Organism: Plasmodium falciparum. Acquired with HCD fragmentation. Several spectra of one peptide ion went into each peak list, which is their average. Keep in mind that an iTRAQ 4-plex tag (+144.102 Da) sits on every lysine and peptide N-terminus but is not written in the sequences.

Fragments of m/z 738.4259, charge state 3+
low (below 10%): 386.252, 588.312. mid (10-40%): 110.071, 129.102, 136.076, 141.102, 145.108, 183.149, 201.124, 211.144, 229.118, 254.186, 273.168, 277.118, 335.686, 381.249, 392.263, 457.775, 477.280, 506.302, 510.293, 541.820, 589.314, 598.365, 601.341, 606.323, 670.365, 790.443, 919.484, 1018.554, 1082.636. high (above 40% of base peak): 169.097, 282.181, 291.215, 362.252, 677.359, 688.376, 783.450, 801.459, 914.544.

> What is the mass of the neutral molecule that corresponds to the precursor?
2212.256 Da. Working: subtract the proton mass 1.00728 from the m/z, then multiply by 3.

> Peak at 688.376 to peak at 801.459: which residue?
A residue mass of 113.084, that of leucine or isoleucine (L/I), matches the observed gap of 113.083.

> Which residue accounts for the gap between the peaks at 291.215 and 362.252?
A difference of 71.037 is observed; it matches alanine (A), residue mass 71.037.

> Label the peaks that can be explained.
291.22 y1 +K; 362.25 y2 +A; 477.28 y3 +D; 606.32 y4 +E; 677.36 y5 +A; 790.44 y6 +L; 919.48 y7 +E; 1018.55 y8 +V; 273.17 b1 +Q; 386.25 b2 +L; 601.34 b4 +SQ; 688.38 b5 +S; 801.46 b6 +L; 914.54 b7 +L; 1082.64 b9 +PA; 588.31 y4-H2O; 670.37 b5-H2O; 783.45 b6-H2O; 141.10 int. PA-CO; 169.10 int. PA; 183.15 int. LP-CO; 201.12 int. LS; 211.14 int. LP; 229.12 int. VE; 282.18 int. LPA; 381.25 int. PAIV; 510.29 int. PAIVE; 145.11 cleaved tag

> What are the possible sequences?
1. QLSQSLLPAIVELAEDAK (99%)

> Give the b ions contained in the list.
b1, b2, b4, b5, b6, b7 and b9.

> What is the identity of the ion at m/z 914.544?
The peak at m/z 914.544 is assigned to b7, which represents the first 7 residues (QLSQSLL), charge 1+.

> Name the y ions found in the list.
y1, y2, y3, y4, y5, y6, y7 and y8.